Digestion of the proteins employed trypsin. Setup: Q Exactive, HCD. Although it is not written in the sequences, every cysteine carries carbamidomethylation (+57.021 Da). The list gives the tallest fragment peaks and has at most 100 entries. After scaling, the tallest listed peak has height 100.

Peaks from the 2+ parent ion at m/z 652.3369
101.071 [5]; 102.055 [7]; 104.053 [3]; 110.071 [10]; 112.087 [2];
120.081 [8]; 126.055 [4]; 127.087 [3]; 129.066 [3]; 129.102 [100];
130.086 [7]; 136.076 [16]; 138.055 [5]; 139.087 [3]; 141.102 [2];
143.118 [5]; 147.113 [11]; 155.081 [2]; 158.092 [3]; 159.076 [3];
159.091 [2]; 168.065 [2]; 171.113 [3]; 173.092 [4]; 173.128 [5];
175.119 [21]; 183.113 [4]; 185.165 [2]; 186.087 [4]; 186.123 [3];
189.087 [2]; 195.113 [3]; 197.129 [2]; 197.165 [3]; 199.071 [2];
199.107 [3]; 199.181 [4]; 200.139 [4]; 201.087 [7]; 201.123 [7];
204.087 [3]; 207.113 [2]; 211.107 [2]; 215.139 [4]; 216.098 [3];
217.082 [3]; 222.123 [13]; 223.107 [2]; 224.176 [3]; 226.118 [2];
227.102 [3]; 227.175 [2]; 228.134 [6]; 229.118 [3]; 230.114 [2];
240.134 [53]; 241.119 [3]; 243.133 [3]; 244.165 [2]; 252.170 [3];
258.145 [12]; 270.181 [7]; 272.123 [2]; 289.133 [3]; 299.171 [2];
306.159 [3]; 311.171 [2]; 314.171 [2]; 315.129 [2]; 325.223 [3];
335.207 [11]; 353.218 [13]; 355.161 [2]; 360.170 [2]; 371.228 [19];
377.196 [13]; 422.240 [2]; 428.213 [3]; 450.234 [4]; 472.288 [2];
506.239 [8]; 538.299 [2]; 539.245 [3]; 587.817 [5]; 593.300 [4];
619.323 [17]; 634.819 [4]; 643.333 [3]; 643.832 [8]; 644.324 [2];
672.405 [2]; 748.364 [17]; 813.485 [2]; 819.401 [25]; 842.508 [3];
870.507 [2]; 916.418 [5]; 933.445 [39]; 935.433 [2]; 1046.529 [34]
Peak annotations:
y_1 +R	175.119
y_2 +M	306.159
y_3 +A	377.196
y_4 +E	506.239
y_5 +L	619.323
y_6 +E	748.364
y_7 +A	819.401
y_8 +N	933.445
y_9 +L	1046.529
y_10++ +K	587.817
b_2 +EK	258.145
b_3 +L	371.228
y_1-NH3	158.092
y_2-NH3	289.133
y_3-NH3	360.170
y_8-NH3	916.418
b_2-H2O	240.134
b_2-NH3	241.119
b_3-H2O	353.218
b_5-H2O	538.299
a_1	102.055
p-H2O++	643.333
int. AE-CO	173.092
int. NA	186.087
int. LN-CO	200.139
int. AE	201.087
int. EL-CO	215.139
int. LN	228.134
int. EL	243.133
int. LNA	299.171
int. AEL	314.171
int. NAE	315.129
int. LNAE	428.213
M immonium	104.053
R-NH3 immonium	112.087
Best match: EKLNAELEAMR
Estimated probability: 0.99
Modifications: none | Calculated monoisotopic mass: 1302.6602 Da | Precursor error: -0.7 ppm | Share of listed intensity explained: 50% | Backbone bonds with an ion: 10 of 10 | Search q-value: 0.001 | Observed mass: 1302.659 Da | Order not fixed by the main ion series: none